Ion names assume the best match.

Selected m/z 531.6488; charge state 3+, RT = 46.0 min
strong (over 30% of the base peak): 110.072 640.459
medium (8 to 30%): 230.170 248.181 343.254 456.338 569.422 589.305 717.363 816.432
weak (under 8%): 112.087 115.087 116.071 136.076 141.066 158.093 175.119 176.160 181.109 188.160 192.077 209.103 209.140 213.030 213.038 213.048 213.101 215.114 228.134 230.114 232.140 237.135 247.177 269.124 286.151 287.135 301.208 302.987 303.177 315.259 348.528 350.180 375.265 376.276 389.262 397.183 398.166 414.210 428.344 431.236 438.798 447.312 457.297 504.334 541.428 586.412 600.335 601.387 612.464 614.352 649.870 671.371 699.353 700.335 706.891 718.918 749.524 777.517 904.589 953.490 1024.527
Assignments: y1 +R at 175.119; y2 +G at 232.140; y3 +A at 303.177; y4 +Q at 431.236; y6 +GT at 589.305; y7 +Q at 717.363; y8 +V at 816.432; y9 +H at 953.490; y10 +A at 1024.527; b1 +(tmt)-L at 343.254; b2 +L at 456.338; b3 +I at 569.422; b4 +A at 640.459; b5 +H at 777.517; b5(2+) at 389.262; b6(2+) +V at 438.798; y1-NH3 at 158.093; y2-NH3 at 215.114; y3-NH3 at 286.151; y4-NH3 at 414.210; y7-H2O at 699.353; y7-NH3 at 700.335; y7-H2O(2+) at 350.180; a1 at 315.259; a2 at 428.344; a3 at 541.428; a4 at 612.464; a5 at 749.524; AH-CO internal at 181.109; AH internal at 209.103; HV-CO internal at 209.140; VQ internal at 228.134; TQ internal at 230.114; HV internal at 237.135; QGT-H2O internal at 269.124; QGT internal at 287.135; H immonium at 110.072; R-NH3 immonium at 112.087; cleaved tag at 230.170
Top hit: (tmt)-LLIAHVQGTQAGR
Posterior probability: 99%
Formula: C67[13C]4H122N21[15N]O19; Matched intensity: 80%; Precursor neutral mass: 1591.925 Da

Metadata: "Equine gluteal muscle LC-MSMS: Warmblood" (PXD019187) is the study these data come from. The sample comes from Equus caballus. Conditions of this sample: strain: Warmblood; material: gluteus medius muscle; mixed groups: myofibrillar myopathy and control horses in one TMT10 set; extract: RIPA buffer protein extract, tryptic peptides. The enzyme used for digestion was trypsin. MS used: Q Exactive HF.